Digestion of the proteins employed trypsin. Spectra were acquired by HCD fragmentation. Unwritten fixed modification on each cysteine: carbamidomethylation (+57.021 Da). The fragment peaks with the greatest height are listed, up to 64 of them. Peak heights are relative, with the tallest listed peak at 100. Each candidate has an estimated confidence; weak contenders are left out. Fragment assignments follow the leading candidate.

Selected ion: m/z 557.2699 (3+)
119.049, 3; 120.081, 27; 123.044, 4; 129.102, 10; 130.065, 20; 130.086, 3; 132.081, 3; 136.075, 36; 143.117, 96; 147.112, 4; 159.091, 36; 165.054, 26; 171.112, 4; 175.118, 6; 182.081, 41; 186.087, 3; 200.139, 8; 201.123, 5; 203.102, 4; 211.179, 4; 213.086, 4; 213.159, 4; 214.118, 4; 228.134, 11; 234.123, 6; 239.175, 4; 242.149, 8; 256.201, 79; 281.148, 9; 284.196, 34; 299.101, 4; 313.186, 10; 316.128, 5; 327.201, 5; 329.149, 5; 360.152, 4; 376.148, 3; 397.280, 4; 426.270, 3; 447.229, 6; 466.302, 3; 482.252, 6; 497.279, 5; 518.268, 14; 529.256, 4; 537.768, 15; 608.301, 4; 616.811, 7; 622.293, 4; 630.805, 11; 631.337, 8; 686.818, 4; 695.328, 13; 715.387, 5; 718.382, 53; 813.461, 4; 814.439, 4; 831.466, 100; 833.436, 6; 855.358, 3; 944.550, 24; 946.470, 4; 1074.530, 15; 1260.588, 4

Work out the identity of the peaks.
182.081: y(1) +Y
281.148: y(2) +V
497.279: b(4)
715.387: b(6) +FA
946.470: b(9) +SSG
1074.530: b(10) +Q
537.768: b(10)^2+
630.805: b(11)^2+ +W
695.328: b(12)^2+ +E
529.256: b(10)-NH3^2+
622.293: b(11)-NH3^2+
686.818: b(12)-NH3^2+
360.152: int(PDF)
120.081: immonium F
136.075: immonium Y
159.091: immonium W

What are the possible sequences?
- KRPDFASSGQWEVY (confidence 0.99)

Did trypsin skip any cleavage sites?
1 (after K1).

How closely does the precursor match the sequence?
Against the calculated m/z of 557.2705, the error is -1.0 ppm.

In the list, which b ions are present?
b4, b6, b9, b10, b11 and b12.

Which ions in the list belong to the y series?
y1 and y2.